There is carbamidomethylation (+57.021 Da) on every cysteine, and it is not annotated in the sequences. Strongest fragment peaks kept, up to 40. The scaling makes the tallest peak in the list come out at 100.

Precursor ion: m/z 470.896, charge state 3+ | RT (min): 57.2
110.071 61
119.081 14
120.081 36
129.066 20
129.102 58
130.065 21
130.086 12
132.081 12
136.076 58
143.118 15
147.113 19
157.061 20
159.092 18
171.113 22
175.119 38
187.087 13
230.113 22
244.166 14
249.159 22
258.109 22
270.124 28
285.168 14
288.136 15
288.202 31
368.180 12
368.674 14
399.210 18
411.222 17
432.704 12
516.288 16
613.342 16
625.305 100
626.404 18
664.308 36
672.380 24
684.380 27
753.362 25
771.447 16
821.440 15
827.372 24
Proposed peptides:
#1 EWLTQQPEHSR (90%)
Theoretical neutral mass: 1409.6688 Da
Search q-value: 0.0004
Source protein: ATP-dependent RNA helicase SUPV3L1, mitochondrial (Supv3l1, Q80YD1)
Order not fixed by the main ion series: E1-Q5, P7-E8, H9-S10
Fragment annotation:
110.071 61 imm H
119.081 14 unassigned
120.081 36 unassigned
129.066 20 unassigned
129.102 58 unassigned
130.065 21 unassigned
130.086 12 unassigned
132.081 12 unassigned
136.076 58 unassigned
143.118 15 unassigned
147.113 19 unassigned
157.061 20 unassigned
159.092 18 imm W
171.113 22 unassigned
175.119 38 y1
187.087 13 unassigned
230.113 22 unassigned
244.166 14 unassigned
249.159 22 unassigned
258.109 22 unassigned
270.124 28 unassigned
285.168 14 unassigned
288.136 15 a2
288.202 31 unassigned
368.180 12 y6-18(2+)
368.674 14 y6-17(2+)
399.210 18 y3
411.222 17 unassigned
432.704 12 y7-17(2+)
516.288 16 unassigned
613.342 16 unassigned
625.305 100 y5
626.404 18 unassigned
664.308 36 unassigned
672.380 24 unassigned
684.380 27 unassigned
753.362 25 y6
771.447 16 unassigned
821.440 15 unassigned
827.372 24 unassigned

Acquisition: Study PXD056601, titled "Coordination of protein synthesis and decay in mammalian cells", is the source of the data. Sample: Mus musculus. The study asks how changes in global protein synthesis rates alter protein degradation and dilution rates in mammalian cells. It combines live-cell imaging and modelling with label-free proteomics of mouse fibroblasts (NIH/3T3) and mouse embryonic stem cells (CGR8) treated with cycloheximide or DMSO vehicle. FASP digestion (TCEP reduction, iodoacetamide alkylation, trypsin/LysC), C18 StageTip desalting; nanoLC on 50 cm C18 column, 150 min gradient, Orbitrap Exploris 480, data-dependent HCD acquisition, label-free quantification. Protein digestion was performed with trypsin. Measured on Orbitrap Exploris 480 (HCD).